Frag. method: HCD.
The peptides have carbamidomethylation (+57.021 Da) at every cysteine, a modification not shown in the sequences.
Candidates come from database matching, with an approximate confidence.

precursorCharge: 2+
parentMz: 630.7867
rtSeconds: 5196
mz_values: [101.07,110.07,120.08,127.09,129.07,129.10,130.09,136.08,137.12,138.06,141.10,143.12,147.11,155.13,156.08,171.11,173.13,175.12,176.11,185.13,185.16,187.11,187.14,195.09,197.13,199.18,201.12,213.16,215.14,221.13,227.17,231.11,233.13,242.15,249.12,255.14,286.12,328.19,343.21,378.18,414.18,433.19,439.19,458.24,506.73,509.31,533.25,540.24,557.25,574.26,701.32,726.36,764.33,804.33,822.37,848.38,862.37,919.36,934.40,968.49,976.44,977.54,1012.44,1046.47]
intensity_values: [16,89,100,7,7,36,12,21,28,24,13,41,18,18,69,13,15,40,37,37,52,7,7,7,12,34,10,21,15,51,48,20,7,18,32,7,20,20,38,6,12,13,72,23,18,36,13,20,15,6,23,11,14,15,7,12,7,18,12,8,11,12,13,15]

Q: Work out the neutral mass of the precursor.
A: From (m/z − 1.00728) × 2 we get 1259.559 Da.

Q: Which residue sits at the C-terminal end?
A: H (histidine).

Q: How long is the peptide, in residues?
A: Residues: 11.

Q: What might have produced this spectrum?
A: FTFTSHTPGEH
Estimated confidence: 99%

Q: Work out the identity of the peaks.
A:
ion	m/z
y1	156.08
y4	439.19
y5	540.24
y7	764.33
y8++	433.19
y9	1012.44
y9++	506.73
y10++	557.25
b2	249.12
b7	822.37
b9	976.44
b2-H2O	231.11
b3-H2O	378.18
a2	221.13
immonium H	110.07
immonium F	120.08